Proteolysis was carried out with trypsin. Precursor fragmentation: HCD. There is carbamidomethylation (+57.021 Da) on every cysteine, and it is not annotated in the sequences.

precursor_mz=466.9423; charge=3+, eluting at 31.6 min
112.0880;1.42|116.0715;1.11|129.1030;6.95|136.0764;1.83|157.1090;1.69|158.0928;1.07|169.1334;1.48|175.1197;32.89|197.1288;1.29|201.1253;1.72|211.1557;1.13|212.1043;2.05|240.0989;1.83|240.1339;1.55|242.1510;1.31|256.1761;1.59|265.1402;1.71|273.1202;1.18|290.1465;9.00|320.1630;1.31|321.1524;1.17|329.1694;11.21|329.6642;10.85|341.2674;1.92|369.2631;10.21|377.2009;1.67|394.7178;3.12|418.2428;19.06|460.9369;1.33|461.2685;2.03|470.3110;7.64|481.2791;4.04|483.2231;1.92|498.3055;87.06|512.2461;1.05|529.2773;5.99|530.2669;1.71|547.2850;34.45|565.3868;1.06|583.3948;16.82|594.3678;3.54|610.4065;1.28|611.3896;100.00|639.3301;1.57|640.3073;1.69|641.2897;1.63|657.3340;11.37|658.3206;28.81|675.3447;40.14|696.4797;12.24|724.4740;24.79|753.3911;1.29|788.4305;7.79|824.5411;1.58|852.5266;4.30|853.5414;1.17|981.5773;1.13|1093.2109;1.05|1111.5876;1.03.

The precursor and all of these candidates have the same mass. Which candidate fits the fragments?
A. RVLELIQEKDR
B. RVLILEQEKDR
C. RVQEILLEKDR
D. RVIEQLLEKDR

RVLELIQEKDR, labeled A. b and y ion matches: 14 for A, 10 for B, 7 for C and 9 for D.

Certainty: 99%
Explained peaks:
611.3896,b5
498.3055,b4
675.3447,y5
547.2850,y4
175.1197,y1
658.3206,y5-NH3
724.4740,b6
418.2428,y3
583.3948,a5
696.4797,a6
657.3340,y5-H2O
329.1694,y5-H2O++
329.6642,y5-NH3++
369.2631,b3
290.1465,y2
788.4305,y6
470.3110,a4
529.2773,y4-H2O
852.5266,b7
481.2791,b4-NH3
594.3678,b5-NH3
394.7178,y6++
461.2685,precursor-NH3+++
341.2674,a3
265.1402,y4-H2O++
157.1090,y1-H2O
256.1761,b2
824.5411,a7
112.0880,immonium R-NH3
460.9369,precursor-H2O+++
242.1510,internal-IQ
273.1202,y2-NH3
981.5773,b8
158.0928,y1-NH3